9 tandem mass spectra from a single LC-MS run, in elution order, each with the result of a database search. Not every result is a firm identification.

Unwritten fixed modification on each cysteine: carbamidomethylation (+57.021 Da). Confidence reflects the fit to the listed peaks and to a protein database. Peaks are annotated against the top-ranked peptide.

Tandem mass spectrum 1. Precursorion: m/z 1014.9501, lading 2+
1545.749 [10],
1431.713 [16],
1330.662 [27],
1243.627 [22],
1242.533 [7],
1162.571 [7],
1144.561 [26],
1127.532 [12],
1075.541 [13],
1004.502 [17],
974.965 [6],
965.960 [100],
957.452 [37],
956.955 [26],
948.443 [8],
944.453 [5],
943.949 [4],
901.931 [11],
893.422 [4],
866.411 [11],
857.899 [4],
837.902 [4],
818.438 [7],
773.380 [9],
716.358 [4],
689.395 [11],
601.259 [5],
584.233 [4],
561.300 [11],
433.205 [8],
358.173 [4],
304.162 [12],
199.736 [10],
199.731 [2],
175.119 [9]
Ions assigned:
mz,ion
175.119,y1
304.162,y2
433.205,y3
561.300,y4
584.233,b7-NH3
601.259,b7
689.395,y5
716.358,y13-H3PO4++
773.380,y14-H3PO4++
818.438,y6
837.902,y15-H3PO4++
866.411,y16-H3PO4++
901.931,y17-H3PO4++
965.960,precursor-H3PO4++
1004.502,y8
1075.541,y9
1144.561,y10-H3PO4
1242.533,y10
1243.627,y11-H3PO4
1330.662,y12-H3PO4
1431.713,y13-H3PO4
1545.749,y14-H3PO4
Potential peptides: {"GAAGENTSVS[Phospho]AGEEKKEER": "80%", "GAAGENTS[Phospho]VSAGEEKKEER": "15%"}
These differ only in where the modification sits.
Protein: Testis-specific Y-encoded-like protein 5 (TSPYL5, Q86VY4)

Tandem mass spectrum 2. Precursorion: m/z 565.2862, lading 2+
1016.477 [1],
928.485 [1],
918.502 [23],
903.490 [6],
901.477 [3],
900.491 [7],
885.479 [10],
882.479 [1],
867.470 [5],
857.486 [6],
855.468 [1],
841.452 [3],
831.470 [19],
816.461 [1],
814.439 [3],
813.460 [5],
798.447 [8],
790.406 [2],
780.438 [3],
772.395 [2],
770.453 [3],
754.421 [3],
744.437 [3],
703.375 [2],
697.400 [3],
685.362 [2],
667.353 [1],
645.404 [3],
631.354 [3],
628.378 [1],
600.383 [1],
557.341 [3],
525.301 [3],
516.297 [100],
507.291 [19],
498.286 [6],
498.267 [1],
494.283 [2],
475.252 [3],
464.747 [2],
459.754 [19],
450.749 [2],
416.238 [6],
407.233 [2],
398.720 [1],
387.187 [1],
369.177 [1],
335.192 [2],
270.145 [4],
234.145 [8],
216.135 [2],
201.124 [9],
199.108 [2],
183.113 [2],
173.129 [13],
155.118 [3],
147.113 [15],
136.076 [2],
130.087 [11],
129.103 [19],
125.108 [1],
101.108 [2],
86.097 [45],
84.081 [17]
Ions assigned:
mz,ion
84.081,immonium K-NH3
86.097,immonium L/I
101.108,immonium K
129.103,y1-H2O
130.087,y1-NH3
147.113,y1
173.129,a2
183.113,b2-H2O
201.124,b2
216.135,y2-H2O
234.145,y2
270.145,b3-H2O
335.192,y3
416.238,y8-H3PO4++
459.754,y9-H3PO4++
475.252,y5-H3PO4
516.297,precursor-H3PO4++
557.341,b5
600.383,a6
628.378,b6
631.354,y6-H3PO4
697.400,b7-H3PO4
744.437,y7-H3PO4
798.447,b8-H3PO4
831.470,y8-H3PO4
885.479,b9-H3PO4
918.502,y9-H3PO4
1016.477,y9
Potential peptides: {"LSSLRAS[Phospho]TSK": "95%"}
Mass error: +3.4 ppm
Protein: Small ribosomal subunit protein eS6 (RPS6, P62753)
Order not fixed by the main ion series: S3-R5

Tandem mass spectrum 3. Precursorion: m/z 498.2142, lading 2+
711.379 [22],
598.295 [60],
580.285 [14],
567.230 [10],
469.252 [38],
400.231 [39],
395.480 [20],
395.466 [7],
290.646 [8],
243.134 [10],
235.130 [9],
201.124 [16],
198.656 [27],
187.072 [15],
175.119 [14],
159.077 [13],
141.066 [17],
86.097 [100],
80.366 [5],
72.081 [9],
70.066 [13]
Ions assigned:
mz,ion
70.066,immonium P
86.097,immonium L/I
159.077,a2
175.119,y1
187.072,b2
235.130,y4-H3PO4++
243.134,int. LE
400.231,y3
469.252,y4-H3PO4
567.230,y4
598.295,y5-H3PO4
711.379,y6-H3PO4
Potential peptides: {"ADLES[Phospho]PQR": "95%"}
Mass error: +1.8 ppm
Protein: Krueppel-like factor 13 (KLF13, Q9Y2Y9)
Order not fixed by the main ion series: A1-D2, L3-E4, P6-Q7

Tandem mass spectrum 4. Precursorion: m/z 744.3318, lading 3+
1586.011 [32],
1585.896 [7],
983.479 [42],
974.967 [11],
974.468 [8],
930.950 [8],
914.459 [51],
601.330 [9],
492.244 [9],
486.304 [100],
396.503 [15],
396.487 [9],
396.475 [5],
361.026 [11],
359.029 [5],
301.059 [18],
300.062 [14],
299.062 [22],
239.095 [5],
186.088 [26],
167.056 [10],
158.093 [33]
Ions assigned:
mz,ion
158.093,a2
186.088,b2
486.304,y4
492.244,y9-H3PO4++
601.330,y5
914.459,y8
930.950,y18-H3PO4++
974.468,y19-H3PO4++
974.967,y19-H3PO4++ 13C
983.479,y9-H3PO4
Potential peptides: {"NASSSQASTSTKS[Phospho]PSEDPLTR": "85%"}
Mass error: -0.7 ppm
Protein: Melanoma-associated antigen B2 (MAGEB2, O15479)
Order not fixed by the main ion series: N1-A2, S3-S13, P14-E16, P18-R21

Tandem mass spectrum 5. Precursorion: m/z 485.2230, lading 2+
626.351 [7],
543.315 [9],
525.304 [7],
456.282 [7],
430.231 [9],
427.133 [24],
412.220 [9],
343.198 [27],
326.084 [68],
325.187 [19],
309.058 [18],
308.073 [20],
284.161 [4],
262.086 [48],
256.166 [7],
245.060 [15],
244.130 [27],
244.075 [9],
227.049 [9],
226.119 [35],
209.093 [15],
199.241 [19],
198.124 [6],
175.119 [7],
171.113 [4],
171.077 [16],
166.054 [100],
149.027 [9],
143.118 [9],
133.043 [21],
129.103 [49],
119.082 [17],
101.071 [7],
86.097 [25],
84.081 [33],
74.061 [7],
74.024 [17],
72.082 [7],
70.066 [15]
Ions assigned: no ion series assigned
Potential peptides: none found

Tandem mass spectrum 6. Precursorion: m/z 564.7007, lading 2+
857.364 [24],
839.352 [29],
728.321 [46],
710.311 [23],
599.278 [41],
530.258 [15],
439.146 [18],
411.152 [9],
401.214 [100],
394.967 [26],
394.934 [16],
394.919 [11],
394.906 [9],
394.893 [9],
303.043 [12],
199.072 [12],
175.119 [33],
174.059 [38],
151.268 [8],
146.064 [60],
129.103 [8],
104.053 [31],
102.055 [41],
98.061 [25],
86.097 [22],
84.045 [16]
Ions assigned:
mz,ion
84.045,immonium E-H2O
102.055,immonium E
104.053,immonium M
146.064,a1
174.059,b1
175.119,y1
401.214,y3
530.258,y4
599.278,y5-H3PO4
728.321,y6-H3PO4
857.364,y7-H3PO4
Potential peptides: {"[Acetyl]-MEES[Phospho]EPER": "98%"}
Mass error: +2.3 ppm
Protein: Probable ATP-dependent RNA helicase DDX41 (DDX41, Q9UJV9)
Order not fixed by the main ion series: E2-S4, P6-E7

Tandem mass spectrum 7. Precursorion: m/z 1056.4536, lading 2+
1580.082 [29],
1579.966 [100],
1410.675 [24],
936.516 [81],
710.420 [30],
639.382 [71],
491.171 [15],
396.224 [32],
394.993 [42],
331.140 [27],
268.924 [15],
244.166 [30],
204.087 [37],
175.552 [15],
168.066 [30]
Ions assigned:
mz,ion
244.166,y2
331.140,b3-H3PO4
396.224,int. PLGQ
491.171,b4-H3PO4
639.382,y6
710.420,y7
936.516,y9
1410.675,y13
Potential peptides: {"S[Phospho]FNCLEDTEPEAPLGQPK": "90%"}
Mass error: +0.4 ppm
Protein: Arf-GAP with Rho-GAP domain, ANK repeat and PH domain-containing protein 2 (ARAP2, Q8WZ64)
Order not fixed by the main ion series: S1-L5, E6-E9, P10-E11, P13-Q16, P17-K18

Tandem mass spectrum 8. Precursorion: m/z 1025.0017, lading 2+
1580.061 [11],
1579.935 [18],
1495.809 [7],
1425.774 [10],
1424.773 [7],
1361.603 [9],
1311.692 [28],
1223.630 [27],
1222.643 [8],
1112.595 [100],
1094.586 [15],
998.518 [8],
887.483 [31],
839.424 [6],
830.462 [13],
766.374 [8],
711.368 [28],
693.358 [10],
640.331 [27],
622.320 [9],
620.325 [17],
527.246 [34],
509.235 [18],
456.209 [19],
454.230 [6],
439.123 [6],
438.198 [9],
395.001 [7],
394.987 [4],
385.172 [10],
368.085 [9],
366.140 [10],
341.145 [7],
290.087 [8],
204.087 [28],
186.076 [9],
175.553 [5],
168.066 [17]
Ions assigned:
mz,ion
385.172,b4-H3PO4
456.209,b5-H3PO4
527.246,b6-H3PO4
620.325,y6
640.331,b7-H3PO4
711.368,b8-H3PO4
830.462,y8
839.424,b9-H3PO4
887.483,y9
998.518,y10-NH3
1094.586,y11-H2O
1112.595,y11
1222.643,y12-H2O
1223.630,y12-NH3
1311.692,y13
1424.773,y14
1425.774,y14 13C
1495.809,y15
Potential peptides: {"S[Phospho]VSEAALAQPQGPLGTDSLK": "45%", "SVS[Phospho]EAALAQPQGPLGTDSLK": "40%"}
These differ only in where the modification sits.
Protein: Hormone-sensitive lipase (LIPE, Q05469)

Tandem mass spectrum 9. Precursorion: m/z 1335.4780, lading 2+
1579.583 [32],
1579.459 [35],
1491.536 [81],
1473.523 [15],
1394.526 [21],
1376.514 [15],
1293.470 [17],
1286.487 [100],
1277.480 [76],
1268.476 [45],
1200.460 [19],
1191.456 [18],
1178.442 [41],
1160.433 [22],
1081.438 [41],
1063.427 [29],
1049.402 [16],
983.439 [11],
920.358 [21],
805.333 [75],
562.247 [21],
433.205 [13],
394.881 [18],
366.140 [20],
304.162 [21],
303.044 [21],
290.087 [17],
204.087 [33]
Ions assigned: no ion series assigned
Potential peptides: unidentified

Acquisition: Origin (species): Homo sapiens. The study examines how the DNA double strand break inducer etoposide changes phosphorylation of the NF-kB subunit RelA and its binding partners over time in U2OS cells. HA-RelA was immunoprecipitated from cells treated with etoposide for 30, 60 or 120 min or with DMSO vehicle, with three biological replicates each. Phosphopeptides were then quantified label-free. Recorded for this sample: strain: U2OS; material: cells; genotype: stable HA-RelA expression; treatment: etoposide; dose: 50 µM; time: 120 min; medium: DMEM with 10% FBS; extract: anti-HA RelA immunoprecipitation, TiO2 phosphopeptide enrichment. The proteins had been digested by trypsin. The peptide ions were fragmented by HCD; the mass spectrometer was Q Exactive HF.